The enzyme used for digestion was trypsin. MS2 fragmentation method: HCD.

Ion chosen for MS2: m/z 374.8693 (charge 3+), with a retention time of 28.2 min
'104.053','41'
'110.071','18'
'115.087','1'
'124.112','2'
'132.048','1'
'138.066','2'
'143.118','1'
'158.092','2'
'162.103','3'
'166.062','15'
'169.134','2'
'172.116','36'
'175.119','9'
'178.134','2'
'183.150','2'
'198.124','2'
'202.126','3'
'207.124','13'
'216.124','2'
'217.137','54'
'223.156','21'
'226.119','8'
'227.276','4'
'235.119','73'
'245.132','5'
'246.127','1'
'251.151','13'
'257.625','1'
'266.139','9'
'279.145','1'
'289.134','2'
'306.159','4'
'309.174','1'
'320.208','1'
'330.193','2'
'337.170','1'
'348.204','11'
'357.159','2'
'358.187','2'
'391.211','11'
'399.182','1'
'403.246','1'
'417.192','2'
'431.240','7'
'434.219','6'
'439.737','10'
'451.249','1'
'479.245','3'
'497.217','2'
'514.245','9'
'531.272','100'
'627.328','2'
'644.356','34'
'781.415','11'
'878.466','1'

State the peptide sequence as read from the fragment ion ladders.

The precursor at m/z 374.8693 with charge 3+ has a neutral mass of 1121.586 Da.

With water plus a proton (19.018) as the starting point, the y ladder from the C-terminus reads:
y1 175.119: +156.101 = R
y2 306.159: +131.040 = M
y3 434.219: +128.060 = Q
y4 531.272: +97.053 = P
y5 644.356: +113.084 = L/I
y6 781.415: +137.059 = H
y7 878.466: +97.051 = P
The whole peptide (MH+) lies 244.13 above the last y ion, matching a gap that fits F + P, or L/I + M (order open)

b series, reading in from the N-terminus, initial value a proton (1.007):
b2 245.132: +244.125 = a gap that fits F + P, or L/I + M (order open)
b4 479.245: +234.113 = a gap that fits A + Y, or F + S, or H + P (order open)

These singly charged ions give only part of the sequence: <244.125>PHLPQMR. Leu and Ile weigh the same, so both are written L.

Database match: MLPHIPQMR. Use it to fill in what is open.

The gap of 244.125 is ML, calculated 244.125.
Whole peptide: calculated 1121.584 Da, measured 1121.586.

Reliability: almost certain
Peaks accounted for: 104.053 [imm. M] | 110.071 [imm. H] | 158.092 [y1-17] | 175.119 [y1] | 198.124 [internal PQ-28] | 207.124 [internal PH-28] | 217.137 [a2] | 223.156 [internal HI-28] | 226.119 [internal PQ] | 235.119 [internal PH] | 245.132 [b2] | 251.151 [internal HI] | 257.625 [y4-17^2+] | 266.139 [y4^2+] | 289.134 [y2-17] | 306.159 [y2] | 348.204 [internal LPH] | 357.159 [internal PQM] | 391.211 [y6^2+] | 417.192 [y3-17] | 434.219 [y3] | 439.737 [y7^2+] | 451.249 [a4] | 479.245 [b4] | 514.245 [y4-17] | 531.272 [y4] | 627.328 [y5-17] | 644.356 [y5] | 781.415 [y6] | 878.466 [y7]